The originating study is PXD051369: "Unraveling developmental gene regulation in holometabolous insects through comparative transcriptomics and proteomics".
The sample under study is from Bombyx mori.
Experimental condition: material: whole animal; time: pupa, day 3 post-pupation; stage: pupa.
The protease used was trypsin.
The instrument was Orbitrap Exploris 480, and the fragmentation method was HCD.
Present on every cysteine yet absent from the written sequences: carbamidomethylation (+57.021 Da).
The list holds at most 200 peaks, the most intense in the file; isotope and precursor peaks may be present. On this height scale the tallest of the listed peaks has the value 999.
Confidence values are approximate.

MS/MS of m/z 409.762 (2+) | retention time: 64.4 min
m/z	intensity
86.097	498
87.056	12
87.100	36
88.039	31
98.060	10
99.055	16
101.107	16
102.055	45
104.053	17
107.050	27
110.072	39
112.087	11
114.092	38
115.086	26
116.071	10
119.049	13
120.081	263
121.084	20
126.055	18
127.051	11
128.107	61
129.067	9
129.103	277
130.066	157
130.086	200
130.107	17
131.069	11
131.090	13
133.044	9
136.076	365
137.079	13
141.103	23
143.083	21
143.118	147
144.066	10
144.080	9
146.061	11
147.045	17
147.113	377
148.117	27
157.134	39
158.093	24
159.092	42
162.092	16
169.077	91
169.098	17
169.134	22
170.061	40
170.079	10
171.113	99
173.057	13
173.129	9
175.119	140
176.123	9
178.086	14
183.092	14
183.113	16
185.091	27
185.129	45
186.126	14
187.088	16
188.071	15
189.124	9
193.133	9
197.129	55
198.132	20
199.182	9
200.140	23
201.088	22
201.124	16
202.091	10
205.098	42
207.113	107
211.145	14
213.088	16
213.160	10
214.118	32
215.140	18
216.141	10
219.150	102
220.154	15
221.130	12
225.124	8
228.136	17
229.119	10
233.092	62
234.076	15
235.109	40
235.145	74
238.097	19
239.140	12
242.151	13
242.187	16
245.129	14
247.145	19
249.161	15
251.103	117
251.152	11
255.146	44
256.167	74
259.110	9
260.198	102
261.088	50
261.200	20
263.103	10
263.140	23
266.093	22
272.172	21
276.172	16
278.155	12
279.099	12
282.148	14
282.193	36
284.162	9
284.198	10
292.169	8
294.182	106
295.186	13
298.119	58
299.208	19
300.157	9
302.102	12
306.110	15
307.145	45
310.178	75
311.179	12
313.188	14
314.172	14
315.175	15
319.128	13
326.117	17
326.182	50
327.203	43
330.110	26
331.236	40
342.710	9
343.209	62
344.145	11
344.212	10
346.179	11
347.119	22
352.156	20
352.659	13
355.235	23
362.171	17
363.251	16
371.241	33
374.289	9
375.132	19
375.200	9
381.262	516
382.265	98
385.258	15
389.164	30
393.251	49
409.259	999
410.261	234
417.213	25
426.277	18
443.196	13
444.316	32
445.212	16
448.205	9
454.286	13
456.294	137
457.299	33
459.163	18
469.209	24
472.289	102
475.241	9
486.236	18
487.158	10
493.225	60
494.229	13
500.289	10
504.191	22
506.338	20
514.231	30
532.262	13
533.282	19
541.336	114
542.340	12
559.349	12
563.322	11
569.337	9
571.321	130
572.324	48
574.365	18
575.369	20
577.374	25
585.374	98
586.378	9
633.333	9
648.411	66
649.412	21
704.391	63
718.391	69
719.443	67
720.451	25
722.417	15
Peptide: VAAAIVFK - 99%
Modified residues: none; Source protein: Exportin-2 (A0A8R2ANK0); Location: 61-68; Neutral mass: 817.509 Da; Order not fixed by the main ion series: none
Peak identities:
ion	m/z
imm. L/I	86.097
y1+	147.113
y1-H2O+	129.103
imm. F	120.081
y1-NH3+	130.086
a2+	143.118
y2+	294.182
b2+	171.113
int. AAI	256.167
y7+	719.443
y6+	648.411
y3+	393.251
int. AAAI	327.203
imm. L/I isotope	87.100
int. AAA	214.118
y1+ isotope	148.117
y5+	577.374
y7+ isotope	720.451
int. AAIV	355.235
y6+ isotope	649.412
imm. F isotope	121.084
y4+	506.338
b5+	426.277
y1-H2O+ isotope	130.107
imm. K	101.107
y2-H2O+	276.172
b4+	313.188
b3+	242.151
y1-NH3+ isotope	131.090
y2+ isotope	295.186
int. AIV	284.198